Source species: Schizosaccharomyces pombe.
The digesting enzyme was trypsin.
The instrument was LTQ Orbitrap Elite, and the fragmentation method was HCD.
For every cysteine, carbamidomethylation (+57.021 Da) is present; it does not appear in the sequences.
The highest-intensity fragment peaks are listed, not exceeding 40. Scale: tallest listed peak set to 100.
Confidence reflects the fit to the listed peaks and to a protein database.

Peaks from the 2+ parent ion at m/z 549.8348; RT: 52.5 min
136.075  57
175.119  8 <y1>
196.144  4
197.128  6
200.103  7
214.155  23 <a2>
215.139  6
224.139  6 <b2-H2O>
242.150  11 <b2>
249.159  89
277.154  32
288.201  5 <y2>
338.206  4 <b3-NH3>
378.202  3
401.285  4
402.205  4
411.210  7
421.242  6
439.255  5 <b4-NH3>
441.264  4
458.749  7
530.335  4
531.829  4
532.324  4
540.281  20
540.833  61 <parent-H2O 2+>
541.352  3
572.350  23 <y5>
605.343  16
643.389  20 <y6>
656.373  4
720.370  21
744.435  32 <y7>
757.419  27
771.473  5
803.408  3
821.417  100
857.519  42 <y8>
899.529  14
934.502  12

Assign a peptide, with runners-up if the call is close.
QILTAGLNIR (confident, 99%)

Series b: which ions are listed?
b2.

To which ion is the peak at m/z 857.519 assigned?
Assignment for m/z 857.519: y8, i.e. the last 8 residues (LTAGLNIR), charge 1+.

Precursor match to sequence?
Error -0.6 ppm vs. calculated m/z 549.8351.

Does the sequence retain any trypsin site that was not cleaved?
None were missed.